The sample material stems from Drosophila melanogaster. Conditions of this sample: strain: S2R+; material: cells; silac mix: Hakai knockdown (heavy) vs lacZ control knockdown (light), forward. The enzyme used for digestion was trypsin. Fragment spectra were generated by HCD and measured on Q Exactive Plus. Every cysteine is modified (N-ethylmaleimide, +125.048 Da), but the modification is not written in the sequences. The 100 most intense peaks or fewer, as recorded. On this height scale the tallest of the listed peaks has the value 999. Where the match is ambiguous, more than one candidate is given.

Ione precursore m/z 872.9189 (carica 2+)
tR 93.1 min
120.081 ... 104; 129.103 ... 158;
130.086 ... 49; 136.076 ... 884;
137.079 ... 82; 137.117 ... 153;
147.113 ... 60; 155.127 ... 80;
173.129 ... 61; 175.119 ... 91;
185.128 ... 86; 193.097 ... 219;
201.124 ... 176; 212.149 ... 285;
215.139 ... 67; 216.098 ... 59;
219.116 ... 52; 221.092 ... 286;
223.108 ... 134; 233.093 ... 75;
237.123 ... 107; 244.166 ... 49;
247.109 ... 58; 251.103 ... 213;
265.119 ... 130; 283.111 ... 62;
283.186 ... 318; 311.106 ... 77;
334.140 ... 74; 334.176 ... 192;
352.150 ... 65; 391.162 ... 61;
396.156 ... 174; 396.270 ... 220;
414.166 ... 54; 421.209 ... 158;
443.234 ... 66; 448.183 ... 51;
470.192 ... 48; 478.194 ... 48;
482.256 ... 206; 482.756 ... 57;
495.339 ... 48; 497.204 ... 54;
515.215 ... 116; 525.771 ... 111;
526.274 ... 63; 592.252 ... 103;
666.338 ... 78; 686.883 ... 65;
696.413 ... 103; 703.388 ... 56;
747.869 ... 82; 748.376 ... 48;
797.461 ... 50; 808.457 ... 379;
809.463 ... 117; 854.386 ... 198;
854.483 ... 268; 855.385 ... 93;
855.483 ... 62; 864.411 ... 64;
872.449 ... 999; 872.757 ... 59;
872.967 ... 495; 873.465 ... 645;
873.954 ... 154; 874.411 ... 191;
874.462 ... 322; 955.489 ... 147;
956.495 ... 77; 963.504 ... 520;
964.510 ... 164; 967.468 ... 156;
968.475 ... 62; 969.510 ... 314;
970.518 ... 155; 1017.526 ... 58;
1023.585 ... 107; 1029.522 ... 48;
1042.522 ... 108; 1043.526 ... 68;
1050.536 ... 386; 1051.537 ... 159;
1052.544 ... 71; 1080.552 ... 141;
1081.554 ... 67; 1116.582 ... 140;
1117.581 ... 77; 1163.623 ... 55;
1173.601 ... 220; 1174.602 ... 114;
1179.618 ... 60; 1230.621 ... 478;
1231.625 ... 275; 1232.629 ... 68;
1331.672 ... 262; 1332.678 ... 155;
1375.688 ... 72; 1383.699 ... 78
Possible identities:
  YSYTGGFDGTSNVLAGK[+8.0142]: high, 99%
Monoisotopic mass: 1743.8195 Da | Error: +2.1 ppm
Interpreted peaks:
120.081: immonium F
136.076: immonium Y
137.079: immonium Y 13C
137.117: y1-H2O
155.127: y1
185.128: LA internal
212.149: y2
216.098: TGG internal
223.108: a2
233.093: b2-H2O
237.123: YT-CO internal
247.109: YT-H2O internal
251.103: b2
265.119: YT internal
283.186: y3
334.140: SYT-H2O internal
352.150: SYT internal
396.156: b3-H2O
396.270: y4
414.166: b3
495.339: y5
497.204: b4-H2O
515.215: b4
666.338: y14++
696.413: y7
747.869: y15++
748.376: y15++ 13C
797.461: y8
854.483: y9
855.483: y9 13C
864.411: parent-NH3++
969.510: y10
970.518: y10 13C
1116.582: y11
1117.581: y11 13C
1173.601: y12
1174.602: y12 13C
1230.621: y13
1231.625: y13 13C
1232.629: y13 13C2
1331.672: y14
1332.678: y14 13C